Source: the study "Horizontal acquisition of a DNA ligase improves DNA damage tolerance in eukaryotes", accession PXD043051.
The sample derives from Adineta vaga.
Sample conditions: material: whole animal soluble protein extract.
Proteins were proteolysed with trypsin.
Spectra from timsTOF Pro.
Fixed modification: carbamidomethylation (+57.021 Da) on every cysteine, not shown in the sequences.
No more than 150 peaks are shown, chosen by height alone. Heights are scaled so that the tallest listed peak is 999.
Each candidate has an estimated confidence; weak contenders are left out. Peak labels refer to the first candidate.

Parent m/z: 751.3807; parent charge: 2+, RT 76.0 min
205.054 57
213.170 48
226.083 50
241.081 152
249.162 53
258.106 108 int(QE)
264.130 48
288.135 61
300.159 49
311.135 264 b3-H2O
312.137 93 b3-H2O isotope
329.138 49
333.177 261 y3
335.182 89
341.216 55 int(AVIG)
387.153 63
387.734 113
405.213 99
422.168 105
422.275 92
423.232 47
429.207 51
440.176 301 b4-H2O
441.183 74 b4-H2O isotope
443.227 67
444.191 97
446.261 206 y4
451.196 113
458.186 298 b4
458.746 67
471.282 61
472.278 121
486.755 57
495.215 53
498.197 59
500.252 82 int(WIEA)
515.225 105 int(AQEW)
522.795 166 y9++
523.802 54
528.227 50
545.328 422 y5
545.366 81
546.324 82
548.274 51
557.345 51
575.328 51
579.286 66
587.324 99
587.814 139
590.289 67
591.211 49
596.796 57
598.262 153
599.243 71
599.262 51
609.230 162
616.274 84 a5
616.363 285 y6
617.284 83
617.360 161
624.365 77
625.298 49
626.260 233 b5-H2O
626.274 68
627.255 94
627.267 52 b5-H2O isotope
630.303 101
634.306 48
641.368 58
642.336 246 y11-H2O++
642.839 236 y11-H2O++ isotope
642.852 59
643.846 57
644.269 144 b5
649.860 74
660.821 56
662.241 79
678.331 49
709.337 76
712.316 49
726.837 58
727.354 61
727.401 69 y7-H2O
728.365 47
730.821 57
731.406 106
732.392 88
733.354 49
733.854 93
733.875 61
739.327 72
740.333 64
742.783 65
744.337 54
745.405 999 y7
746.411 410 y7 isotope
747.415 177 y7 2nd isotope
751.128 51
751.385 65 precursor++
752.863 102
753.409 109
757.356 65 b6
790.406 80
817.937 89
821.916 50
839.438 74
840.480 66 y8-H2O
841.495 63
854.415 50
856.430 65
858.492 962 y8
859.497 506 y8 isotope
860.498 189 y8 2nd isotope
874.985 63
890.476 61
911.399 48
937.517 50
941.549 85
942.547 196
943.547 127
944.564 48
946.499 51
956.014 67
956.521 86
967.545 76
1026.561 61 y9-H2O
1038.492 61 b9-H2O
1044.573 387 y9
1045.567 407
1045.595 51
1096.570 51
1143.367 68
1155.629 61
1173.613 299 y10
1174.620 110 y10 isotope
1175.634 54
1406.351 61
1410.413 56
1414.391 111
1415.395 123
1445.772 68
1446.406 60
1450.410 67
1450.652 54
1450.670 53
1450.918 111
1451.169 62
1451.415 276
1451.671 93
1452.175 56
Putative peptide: EAQEWIEAVIGEK
Certainty: firm
Calculated mass: 1500.7460 Da; Precursor error: +0.5 ppm; Explained intensity: 47%; Neutral mass: 1500.747 Da